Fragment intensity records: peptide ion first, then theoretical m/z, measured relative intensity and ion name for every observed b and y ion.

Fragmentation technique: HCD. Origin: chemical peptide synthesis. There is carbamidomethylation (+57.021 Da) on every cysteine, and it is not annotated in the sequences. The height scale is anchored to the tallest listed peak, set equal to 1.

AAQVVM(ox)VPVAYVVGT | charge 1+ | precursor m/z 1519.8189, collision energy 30
<pre>
<143.081, 0.015> "b(2)"
<271.140, 0.260> "b(3)"
<370.208, 0.424> "b(4)"
<469.277, 0.363> "b(5)"
<538.287, 0.059> "y(5)"
<616.312, 1.000> "b(6)"
<715.381, 0.682> "b(7)"
<805.445, 0.254> "y(8)"
<812.433, 0.055> "b(8)"
<904.514, 0.037> "y(9)"
<911.502, 0.047> "b(9)"
<982.539, 0.101> "b(10)"
<1145.602, 0.089> "b(11)"
</pre>

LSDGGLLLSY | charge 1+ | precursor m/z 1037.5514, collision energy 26
<pre>
<182.081, 0.002> "y(1)"
<201.123, 0.014> "b(2)"
<269.113, 0.056> "y(2)"
<316.150, 0.010> "b(3)"
<373.172, 0.006> "b(4)"
<382.197, 0.027> "y(3)"
<430.193, 0.147> "b(5)"
<495.281, 0.066> "y(4)"
<543.277, 0.567> "b(6)"
<608.365, 0.025> "y(5)"
<656.361, 1.000> "b(7)"
<665.387, 0.012> "y(6)"
<722.408, 0.018> "y(7)"
<769.445, 0.568> "b(8)"
<837.435, 0.041> "y(8)"
<856.477, 0.196> "b(9)"
<924.467, 0.023> "y(9)"
</pre>

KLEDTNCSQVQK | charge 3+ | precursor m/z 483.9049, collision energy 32
<pre>
<147.113, 0.625> "y(1)"
<242.186, 0.167> "b(2)"
<251.653, 0.016> "y(4)++"
<275.171, 0.390> "y(2)"
<294.155, 0.024> "b(5)++"
<295.169, 0.020> "y(5)++"
<351.177, 0.133> "b(6)++"
<371.229, 0.354> "b(3)"
<374.240, 0.528> "y(3)"
<375.184, 0.138> "y(6)++"
<431.192, 0.114> "b(7)++"
<432.206, 0.012> "y(7)++"
<474.708, 0.029> "b(8)++"
<486.256, 0.544> "b(4)"
<502.298, 0.413> "y(4)"
<587.304, 0.463> "b(5)"
<589.330, 1.000> "y(5)"
<701.346, 0.355> "b(6)"
<749.361, 0.519> "y(6)"
<861.377, 0.075> "b(7)"
<863.404, 0.061> "y(7)"
<948.409, 0.061> "b(8)"
<1076.468, 0.098> "b(9)"
<1175.536, 0.011> "b(10)"
</pre>